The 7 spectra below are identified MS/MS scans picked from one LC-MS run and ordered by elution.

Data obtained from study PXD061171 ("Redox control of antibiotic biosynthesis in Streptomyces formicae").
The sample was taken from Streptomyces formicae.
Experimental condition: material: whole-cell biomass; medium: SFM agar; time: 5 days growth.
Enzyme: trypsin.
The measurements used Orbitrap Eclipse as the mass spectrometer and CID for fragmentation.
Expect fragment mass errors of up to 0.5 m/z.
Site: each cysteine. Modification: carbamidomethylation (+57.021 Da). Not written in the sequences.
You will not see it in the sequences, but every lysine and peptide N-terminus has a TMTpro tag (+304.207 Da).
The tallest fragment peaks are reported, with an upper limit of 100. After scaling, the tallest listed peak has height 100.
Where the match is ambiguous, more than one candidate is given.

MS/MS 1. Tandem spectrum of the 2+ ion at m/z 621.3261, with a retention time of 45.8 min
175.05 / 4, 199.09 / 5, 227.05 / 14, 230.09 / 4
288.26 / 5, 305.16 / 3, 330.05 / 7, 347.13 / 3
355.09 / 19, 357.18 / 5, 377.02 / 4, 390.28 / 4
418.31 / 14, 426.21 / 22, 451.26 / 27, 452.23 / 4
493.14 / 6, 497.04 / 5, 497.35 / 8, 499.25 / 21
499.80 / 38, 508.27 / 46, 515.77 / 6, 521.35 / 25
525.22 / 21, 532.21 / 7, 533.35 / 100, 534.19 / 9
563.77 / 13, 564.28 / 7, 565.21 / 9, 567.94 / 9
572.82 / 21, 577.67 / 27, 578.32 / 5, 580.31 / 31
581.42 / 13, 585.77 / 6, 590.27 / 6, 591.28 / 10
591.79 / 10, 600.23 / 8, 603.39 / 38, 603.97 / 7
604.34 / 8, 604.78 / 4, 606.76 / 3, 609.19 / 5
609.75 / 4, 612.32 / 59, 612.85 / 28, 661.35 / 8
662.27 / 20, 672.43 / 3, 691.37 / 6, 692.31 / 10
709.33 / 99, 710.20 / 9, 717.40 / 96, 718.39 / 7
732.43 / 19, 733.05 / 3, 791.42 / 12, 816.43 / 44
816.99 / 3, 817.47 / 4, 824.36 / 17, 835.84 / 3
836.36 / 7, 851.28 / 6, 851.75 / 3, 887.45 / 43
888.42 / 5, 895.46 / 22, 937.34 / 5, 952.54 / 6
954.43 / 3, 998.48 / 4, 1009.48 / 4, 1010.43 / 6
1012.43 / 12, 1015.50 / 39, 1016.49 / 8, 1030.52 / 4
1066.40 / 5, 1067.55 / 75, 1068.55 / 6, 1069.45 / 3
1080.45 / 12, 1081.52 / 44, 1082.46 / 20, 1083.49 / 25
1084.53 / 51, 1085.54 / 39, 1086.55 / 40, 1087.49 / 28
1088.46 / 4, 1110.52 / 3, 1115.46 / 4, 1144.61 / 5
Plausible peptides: {"IDQAYGDR": "99%"}
Protein: Glycine dehydrogenase (decarboxylating) (gcvP, A0A291Q3R1)
Species: Streptomyces formicae
Measured neutral mass: 1240.638 Da
Order not fixed by the main ion series: none
Assignments:
m/z 175.05: y1
m/z 330.05: y3-NH3
m/z 347.13: y3
m/z 355.09: y6²⁺
m/z 390.28: a1
m/z 418.31: b1
m/z 493.14: y4-NH3
m/z 533.35: b2
m/z 534.19: b2 13C
m/z 564.28: y5-NH3
m/z 612.32: p-H2O²⁺
m/z 661.35: b3
m/z 691.37: y6-H2O
m/z 692.31: y6-NH3
m/z 709.33: y6
m/z 710.20: y6 13C
m/z 732.43: b4
m/z 824.36: y7
m/z 895.46: b5
m/z 952.54: b6
m/z 1067.55: b7
m/z 1068.55: b7 13C

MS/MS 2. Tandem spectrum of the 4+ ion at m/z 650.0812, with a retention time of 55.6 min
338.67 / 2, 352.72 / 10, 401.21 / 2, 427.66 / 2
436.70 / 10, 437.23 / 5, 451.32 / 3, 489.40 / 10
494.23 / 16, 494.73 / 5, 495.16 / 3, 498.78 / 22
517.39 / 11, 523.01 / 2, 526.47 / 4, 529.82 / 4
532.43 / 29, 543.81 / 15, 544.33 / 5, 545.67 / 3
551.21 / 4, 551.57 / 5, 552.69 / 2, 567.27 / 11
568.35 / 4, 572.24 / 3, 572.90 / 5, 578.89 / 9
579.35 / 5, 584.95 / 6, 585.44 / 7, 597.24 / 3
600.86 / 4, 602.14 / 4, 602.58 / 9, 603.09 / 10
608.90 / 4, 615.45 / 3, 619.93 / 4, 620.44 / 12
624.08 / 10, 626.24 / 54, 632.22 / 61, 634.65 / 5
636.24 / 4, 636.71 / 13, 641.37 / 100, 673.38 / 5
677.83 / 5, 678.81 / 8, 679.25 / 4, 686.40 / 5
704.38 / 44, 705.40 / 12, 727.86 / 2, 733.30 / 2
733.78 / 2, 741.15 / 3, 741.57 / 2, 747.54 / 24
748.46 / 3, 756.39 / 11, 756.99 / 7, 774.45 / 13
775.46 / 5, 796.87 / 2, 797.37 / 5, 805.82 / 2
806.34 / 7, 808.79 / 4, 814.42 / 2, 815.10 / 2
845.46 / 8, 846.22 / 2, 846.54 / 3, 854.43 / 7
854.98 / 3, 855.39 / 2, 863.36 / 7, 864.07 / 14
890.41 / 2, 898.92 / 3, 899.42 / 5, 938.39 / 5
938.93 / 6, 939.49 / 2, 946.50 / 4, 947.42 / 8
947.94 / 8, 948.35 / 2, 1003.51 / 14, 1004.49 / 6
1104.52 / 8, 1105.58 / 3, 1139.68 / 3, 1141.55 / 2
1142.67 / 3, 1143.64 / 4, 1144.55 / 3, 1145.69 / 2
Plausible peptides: {"FDHPADVGGVGHTGTATANELAR": "99%"}
Protein: Epi-inositol hydrolase (KY5_2883c, A0A291Q849)
Species: Streptomyces formicae
Measured neutral mass: 2596.296 Da
Order not fixed by the main ion series: F1-D2, V7-G8, G9-G11, A18-R23
Assignments:
m/z 352.72: b3²⁺
m/z 436.70: b5²⁺
m/z 494.23: b6²⁺
m/z 498.78: b12³⁺ or y16-H2O³⁺
m/z 532.43: b13³⁺
m/z 543.81: b7²⁺ or y11-H2O²⁺
m/z 567.27: b2
m/z 568.35: b2 13C
m/z 632.22: y20³⁺
m/z 673.38: y6
m/z 678.81: b11²⁺
m/z 686.40: b3-H2O
m/z 704.38: b3
m/z 705.40: b3 13C
m/z 747.54: b12²⁺ or y16-H2O²⁺
m/z 756.39: y16²⁺ or y7-H2O
m/z 774.45: y7
m/z 775.46: y7 13C
m/z 845.46: y8
m/z 898.92: y19²⁺
m/z 946.50: y9
m/z 1003.51: y10
m/z 1004.49: y10 13C
m/z 1104.52: y11
m/z 1105.58: y11 13C
m/z 1143.64: b8
m/z 1144.55: b8 13C

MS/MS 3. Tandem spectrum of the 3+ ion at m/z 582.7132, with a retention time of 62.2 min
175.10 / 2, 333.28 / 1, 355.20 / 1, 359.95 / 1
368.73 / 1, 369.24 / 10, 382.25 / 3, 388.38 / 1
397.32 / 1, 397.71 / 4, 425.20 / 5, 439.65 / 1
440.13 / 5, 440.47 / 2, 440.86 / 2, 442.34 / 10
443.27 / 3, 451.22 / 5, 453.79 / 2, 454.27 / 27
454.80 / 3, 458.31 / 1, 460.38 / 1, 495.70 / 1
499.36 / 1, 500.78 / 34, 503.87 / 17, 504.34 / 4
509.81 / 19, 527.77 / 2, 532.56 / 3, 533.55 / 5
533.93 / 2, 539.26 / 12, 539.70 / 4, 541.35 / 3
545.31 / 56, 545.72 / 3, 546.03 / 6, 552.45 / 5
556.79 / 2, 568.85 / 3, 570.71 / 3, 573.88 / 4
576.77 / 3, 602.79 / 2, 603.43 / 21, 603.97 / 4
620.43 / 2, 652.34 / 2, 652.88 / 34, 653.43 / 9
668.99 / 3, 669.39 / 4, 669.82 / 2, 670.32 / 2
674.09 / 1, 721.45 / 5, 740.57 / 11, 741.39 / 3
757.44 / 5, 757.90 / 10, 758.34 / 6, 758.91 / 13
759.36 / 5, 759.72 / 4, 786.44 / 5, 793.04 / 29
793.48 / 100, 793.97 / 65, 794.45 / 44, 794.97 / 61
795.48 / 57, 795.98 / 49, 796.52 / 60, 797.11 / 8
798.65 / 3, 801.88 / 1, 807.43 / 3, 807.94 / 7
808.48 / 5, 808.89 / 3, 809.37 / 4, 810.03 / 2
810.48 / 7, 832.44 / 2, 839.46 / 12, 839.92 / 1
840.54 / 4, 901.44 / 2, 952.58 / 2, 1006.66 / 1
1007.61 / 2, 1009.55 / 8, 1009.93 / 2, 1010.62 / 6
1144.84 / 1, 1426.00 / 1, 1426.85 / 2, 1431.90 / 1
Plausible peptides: {"KGIVAQVPLGR": "99%"}
Protein: 3-oxoacyl-[acyl-carrier-protein] reductase (KY5_1720c, A0A291Q5D0)
Species: Streptomyces formicae
Measured neutral mass: 1745.118 Da
Order not fixed by the main ion series: P8-L9
Assignments:
m/z 369.24: b1²⁺
m/z 425.20: y4-NH3
m/z 442.34: y4
m/z 443.27: y4 13C
m/z 454.27: b3²⁺
m/z 503.87: b4²⁺
m/z 539.26: b5²⁺
m/z 541.35: y5
m/z 603.43: b6²⁺
m/z 652.88: b7²⁺
m/z 669.39: y6
m/z 740.57: y7
m/z 741.39: y7 13C
m/z 757.90: b9²⁺
m/z 786.44: b10²⁺
m/z 839.46: y8
m/z 952.58: y9
m/z 1009.55: y10

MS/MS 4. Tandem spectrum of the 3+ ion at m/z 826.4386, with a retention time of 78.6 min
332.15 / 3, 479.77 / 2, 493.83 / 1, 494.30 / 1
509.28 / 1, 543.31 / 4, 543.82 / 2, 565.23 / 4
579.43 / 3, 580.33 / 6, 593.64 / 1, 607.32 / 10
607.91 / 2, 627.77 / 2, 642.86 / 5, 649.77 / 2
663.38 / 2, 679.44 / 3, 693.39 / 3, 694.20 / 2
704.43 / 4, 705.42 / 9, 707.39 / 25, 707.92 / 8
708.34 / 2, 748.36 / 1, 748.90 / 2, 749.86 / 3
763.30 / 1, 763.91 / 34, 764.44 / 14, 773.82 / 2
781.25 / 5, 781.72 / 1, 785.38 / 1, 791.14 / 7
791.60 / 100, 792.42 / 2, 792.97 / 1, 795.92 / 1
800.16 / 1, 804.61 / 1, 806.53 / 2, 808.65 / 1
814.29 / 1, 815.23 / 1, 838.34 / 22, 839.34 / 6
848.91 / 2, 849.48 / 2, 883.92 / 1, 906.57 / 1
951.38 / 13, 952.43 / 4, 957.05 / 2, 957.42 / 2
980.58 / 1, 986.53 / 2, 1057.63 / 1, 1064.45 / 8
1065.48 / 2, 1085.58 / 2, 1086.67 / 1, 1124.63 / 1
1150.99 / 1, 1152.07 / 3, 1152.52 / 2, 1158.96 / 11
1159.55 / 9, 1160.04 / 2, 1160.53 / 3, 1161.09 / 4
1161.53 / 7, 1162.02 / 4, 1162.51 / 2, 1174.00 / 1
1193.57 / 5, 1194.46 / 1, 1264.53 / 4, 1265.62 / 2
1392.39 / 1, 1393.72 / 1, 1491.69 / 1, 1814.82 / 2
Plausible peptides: {"SRDPLLVQAELIGSETCER": "99%"}
Protein: Acetoin dehydrogenase E1 component alpha-subunit (KY5_0304, A0A291Q158)
Species: Streptomyces formicae
Measured neutral mass: 2476.294 Da
Order not fixed by the main ion series: S1-D3, P4-L6, S14-E15, T16-E18
Assignments:
m/z 332.15: b3²⁺
m/z 543.31: b7²⁺
m/z 565.23: y4
m/z 607.32: b8²⁺
m/z 642.86: b9²⁺
m/z 707.39: b10²⁺
m/z 763.91: b11²⁺
m/z 781.25: y6
m/z 838.34: y7
m/z 839.34: y7 13C
m/z 951.38: y8
m/z 952.43: y8 13C
m/z 1064.45: y9
m/z 1065.48: y9 13C
m/z 1085.58: b7
m/z 1086.67: b7 13C
m/z 1152.07: b18²⁺
m/z 1193.57: y10
m/z 1194.46: y10 13C
m/z 1264.53: y11
m/z 1265.62: y11 13C
m/z 1491.69: y13
m/z 1814.82: y16

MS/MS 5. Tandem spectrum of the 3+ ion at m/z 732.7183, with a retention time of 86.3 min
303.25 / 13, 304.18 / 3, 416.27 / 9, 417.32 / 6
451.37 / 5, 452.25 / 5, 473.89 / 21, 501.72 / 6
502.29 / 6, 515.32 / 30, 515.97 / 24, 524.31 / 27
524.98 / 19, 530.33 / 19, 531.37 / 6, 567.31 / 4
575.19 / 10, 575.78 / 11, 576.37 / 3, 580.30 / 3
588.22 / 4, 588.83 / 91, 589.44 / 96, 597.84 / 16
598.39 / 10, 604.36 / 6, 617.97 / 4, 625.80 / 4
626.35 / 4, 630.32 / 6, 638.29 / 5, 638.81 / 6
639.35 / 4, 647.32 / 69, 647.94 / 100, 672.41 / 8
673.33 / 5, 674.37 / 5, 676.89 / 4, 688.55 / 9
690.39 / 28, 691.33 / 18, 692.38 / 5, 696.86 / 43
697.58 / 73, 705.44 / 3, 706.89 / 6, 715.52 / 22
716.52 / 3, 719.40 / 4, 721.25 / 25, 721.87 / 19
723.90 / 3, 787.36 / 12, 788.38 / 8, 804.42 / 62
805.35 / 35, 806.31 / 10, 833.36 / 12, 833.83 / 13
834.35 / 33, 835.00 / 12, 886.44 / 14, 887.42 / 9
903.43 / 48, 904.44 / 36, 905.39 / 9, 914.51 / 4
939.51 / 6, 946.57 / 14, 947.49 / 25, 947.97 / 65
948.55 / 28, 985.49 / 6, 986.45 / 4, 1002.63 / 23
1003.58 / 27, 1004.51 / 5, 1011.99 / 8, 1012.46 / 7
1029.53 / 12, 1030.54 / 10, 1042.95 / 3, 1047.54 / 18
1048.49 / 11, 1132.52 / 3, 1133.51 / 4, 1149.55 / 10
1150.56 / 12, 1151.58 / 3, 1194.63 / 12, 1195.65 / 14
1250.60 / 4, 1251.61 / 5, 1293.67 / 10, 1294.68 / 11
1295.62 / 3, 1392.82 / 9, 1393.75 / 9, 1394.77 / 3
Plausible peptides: {"EGLDNLTFVVNCNLQR": "99%"}
Measured neutral mass: 2195.133 Da
Order not fixed by the main ion series: E1-L3, N5-L6, Q15-R16
Assignments:
m/z 303.25: y2
m/z 416.27: y3
m/z 452.25: y7²⁺
m/z 501.72: y8²⁺
m/z 530.33: y4
m/z 531.37: y4 13C
m/z 575.78: y9²⁺
m/z 588.83: b8-H2O²⁺
m/z 597.84: b8²⁺
m/z 604.36: b3
m/z 625.80: y10²⁺
m/z 647.32: b9²⁺
m/z 672.41: y5-H2O
m/z 690.39: y5
m/z 696.86: b10²⁺
m/z 719.40: b4
m/z 787.36: y6-NH3
m/z 788.38: y6-NH3 13C
m/z 804.42: y6
m/z 805.35: y6 13C
m/z 834.35: b12²⁺
m/z 886.44: y7-NH3
m/z 887.42: y7-NH3 13C
m/z 903.43: y7
m/z 946.57: b6
m/z 947.97: b14²⁺
m/z 985.49: y8-NH3
m/z 986.45: y8-NH3 13C
m/z 1002.63: y8 or b15-H2O²⁺
m/z 1029.53: b7-H2O
m/z 1047.54: b7
m/z 1048.49: b7 13C
m/z 1149.55: y9
m/z 1194.63: b8
m/z 1250.60: y10
m/z 1293.67: b9
m/z 1392.82: b10
m/z 1393.75: b10 13C

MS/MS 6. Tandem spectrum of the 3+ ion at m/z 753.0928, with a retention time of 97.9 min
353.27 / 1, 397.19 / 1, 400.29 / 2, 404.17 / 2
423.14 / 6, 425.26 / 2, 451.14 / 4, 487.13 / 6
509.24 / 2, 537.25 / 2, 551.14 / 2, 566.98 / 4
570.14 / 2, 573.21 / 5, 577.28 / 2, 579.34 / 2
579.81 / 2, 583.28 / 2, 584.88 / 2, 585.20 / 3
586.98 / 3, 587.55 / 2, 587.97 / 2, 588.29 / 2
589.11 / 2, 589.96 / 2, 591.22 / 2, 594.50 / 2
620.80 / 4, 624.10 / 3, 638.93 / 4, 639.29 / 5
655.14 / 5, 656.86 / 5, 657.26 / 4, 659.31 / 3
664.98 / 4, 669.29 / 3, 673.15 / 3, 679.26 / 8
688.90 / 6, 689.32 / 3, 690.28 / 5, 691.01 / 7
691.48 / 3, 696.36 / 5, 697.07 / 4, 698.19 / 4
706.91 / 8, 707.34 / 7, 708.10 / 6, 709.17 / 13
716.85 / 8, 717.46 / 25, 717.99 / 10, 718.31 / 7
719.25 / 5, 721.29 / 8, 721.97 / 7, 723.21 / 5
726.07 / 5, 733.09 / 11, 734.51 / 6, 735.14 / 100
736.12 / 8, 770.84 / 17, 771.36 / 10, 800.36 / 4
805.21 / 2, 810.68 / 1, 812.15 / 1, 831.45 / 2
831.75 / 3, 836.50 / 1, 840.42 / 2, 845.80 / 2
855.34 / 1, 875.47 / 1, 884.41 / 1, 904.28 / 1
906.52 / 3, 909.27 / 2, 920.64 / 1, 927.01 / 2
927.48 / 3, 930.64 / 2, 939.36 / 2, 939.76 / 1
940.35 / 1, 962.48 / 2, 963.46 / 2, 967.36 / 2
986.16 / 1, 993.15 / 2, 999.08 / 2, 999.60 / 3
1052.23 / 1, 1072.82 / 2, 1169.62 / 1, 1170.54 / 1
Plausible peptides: {"IITAAGVSAGIDMGLHLASR": "99%"}
Protein: ThiJ/PfpI family protein (KY5_0869, A0A291Q318)
Species: Streptomyces formicae
Measured neutral mass: 2256.257 Da
Order not fixed by the main ion series: I1-V7, S8-G14, L17-R20
Assignments:
m/z 583.28: y5
m/z 696.36: y6
m/z 906.52: b16²⁺
m/z 930.64: b7

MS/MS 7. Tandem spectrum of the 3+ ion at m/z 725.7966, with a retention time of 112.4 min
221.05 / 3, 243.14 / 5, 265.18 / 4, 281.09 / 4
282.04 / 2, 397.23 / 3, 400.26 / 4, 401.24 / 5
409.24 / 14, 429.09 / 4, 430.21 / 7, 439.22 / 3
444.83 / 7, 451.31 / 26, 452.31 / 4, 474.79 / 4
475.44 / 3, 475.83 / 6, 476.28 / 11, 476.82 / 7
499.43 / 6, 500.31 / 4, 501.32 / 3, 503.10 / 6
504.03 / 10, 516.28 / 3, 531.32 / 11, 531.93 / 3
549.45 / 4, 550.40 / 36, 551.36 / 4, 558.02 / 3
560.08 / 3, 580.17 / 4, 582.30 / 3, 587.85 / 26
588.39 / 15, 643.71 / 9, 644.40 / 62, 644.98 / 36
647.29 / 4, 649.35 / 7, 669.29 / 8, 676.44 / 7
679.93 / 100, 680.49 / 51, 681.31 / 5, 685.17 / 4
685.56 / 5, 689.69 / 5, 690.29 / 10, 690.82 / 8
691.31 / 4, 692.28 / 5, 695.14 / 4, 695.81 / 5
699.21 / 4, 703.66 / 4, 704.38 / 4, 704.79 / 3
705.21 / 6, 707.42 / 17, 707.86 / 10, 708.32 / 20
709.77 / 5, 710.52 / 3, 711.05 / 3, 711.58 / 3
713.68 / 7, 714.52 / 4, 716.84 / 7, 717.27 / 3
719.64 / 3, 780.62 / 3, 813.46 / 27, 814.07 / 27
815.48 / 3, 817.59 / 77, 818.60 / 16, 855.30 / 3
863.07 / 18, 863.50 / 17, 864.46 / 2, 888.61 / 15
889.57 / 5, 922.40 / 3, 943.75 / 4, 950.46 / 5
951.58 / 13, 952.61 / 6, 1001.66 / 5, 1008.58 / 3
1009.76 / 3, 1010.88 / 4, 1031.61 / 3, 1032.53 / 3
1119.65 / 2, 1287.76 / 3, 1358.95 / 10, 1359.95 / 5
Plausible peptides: {"VM[Oxidation]NLVALLIAPAVVK": "99%"}
Protein: K(+)-insensitive pyrophosphate-energized proton pump (hppA, A0A291QC56)
Species: Streptomyces formicae
Measured neutral mass: 2174.368 Da
Order not fixed by the main ion series: V1-L7, P11-V13
Assignments:
m/z 409.24: y5²⁺
m/z 451.31: y1
m/z 452.31: y1 13C
m/z 531.32: b7²⁺
m/z 550.40: y2
m/z 558.02: y8²⁺
m/z 587.85: b8²⁺
m/z 644.40: b9²⁺
m/z 679.93: b10²⁺
m/z 813.46: b13²⁺ or y13²⁺
m/z 817.59: y5
m/z 818.60: y5 13C
m/z 863.07: b14²⁺
m/z 888.61: y6
m/z 889.57: y6 13C
m/z 1001.66: y7
m/z 1287.76: b9
m/z 1358.95: b10
m/z 1359.95: b10 13C